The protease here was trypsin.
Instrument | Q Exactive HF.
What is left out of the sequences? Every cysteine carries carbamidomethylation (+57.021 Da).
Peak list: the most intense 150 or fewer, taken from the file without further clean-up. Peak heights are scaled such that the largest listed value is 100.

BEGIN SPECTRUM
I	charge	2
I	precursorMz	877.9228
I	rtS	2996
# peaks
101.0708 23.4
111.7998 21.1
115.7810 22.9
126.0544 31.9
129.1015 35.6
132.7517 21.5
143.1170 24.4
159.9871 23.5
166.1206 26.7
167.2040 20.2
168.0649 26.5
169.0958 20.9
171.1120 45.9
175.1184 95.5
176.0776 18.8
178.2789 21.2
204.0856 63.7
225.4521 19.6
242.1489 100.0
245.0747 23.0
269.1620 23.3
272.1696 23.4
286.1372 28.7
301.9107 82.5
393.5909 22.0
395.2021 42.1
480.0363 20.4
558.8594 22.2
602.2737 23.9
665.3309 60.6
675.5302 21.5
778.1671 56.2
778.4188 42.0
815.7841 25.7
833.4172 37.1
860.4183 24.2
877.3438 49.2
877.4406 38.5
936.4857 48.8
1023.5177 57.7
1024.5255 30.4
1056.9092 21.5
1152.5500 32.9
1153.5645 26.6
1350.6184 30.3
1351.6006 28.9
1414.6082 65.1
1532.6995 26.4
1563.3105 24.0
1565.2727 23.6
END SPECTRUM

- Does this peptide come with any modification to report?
  Yes, record oxidation on M6.

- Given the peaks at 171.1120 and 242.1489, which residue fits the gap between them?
  Gap: 71.0369 | Match: alanine (A) | Residue mass: 71.0371

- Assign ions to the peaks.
  * 175.12 = y1 +R
* 395.20 = y3 +GY
* 665.33 = y6 +AAQ
* 778.42 = y7 +I
* 936.49 = y9 +GT
* 1023.52 = y10 +S
* 1152.55 = y11 +E
* 1414.61 = y13 +DM[Oxidation]
* 171.11 = b2 +AV
* 242.15 = b3 +A
* 1350.62 = y13-CH4SO
* 143.12 = a2
* 286.14 = AVD internal
* 101.07 = imm(Q)
* 1024.53 = y10 isotope

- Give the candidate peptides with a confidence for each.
  1. AVAVDM[Oxidation]ESGTIAAQGYR: 99%

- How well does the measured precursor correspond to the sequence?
  Theoretical m/z 877.9225; mass error +0.3 ppm.

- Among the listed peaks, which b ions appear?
  b2 and b3.

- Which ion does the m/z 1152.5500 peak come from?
  m/z 1152.5500 represents y11, namely the last 11 residues (ESGTIAAQGYR), charge 1+.

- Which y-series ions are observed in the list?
  y1, y3, y6, y7, y9, y10, y11 and y13.